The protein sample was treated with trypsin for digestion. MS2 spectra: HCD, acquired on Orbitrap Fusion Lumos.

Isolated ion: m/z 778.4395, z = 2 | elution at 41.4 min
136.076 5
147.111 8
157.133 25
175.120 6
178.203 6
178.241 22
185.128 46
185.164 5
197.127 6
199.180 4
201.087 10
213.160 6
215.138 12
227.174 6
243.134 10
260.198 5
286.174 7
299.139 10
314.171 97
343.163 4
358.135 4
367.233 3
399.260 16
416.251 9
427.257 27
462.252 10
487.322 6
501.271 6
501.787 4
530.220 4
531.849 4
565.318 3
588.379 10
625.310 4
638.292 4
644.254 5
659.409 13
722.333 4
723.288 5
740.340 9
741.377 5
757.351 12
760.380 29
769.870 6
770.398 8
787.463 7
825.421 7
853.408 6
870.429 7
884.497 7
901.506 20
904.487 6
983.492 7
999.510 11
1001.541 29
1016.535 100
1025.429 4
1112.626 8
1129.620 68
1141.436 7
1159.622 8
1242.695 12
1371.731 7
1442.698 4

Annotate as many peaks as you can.
y1+ at 147.111, a2+ at 157.133, b2+ at 185.128, internal-II-CO at 199.180, internal-AE at 201.087, internal-EI-CO at 215.138, internal-II at 227.174, internal-EI at 243.134, y2+ at 260.198, a3+ at 286.174, b3+ at 314.171, internal-IND at 343.163, internal-NDQ at 358.135, a4+ at 399.260, b4+ at 427.257, y4+ at 487.322, y10++ at 565.318, y5+ at 588.379, y6+ at 659.409, y7+ at 787.463, y8-H2O+ at 884.497, y9-NH3+ at 999.510, y9+ at 1016.535, y10+ at 1129.620, y11+ at 1242.695, y12+ at 1371.731

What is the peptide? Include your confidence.
IAEIINDQATNILK - highly likely, 95%

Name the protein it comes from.
Allophycocyanin subunit beta-18 (apcF, Q1XDS1, Pyropia yezoensis), residues 40 to 53.

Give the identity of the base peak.
At m/z 1016.535 the ion is y9+, which denotes the last 9 residues (NDQATNILK), charge 1+.

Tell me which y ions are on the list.
y1, y2, y4, y5, y6, y7, y9, y10, y11 and y12.

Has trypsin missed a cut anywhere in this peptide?
None present.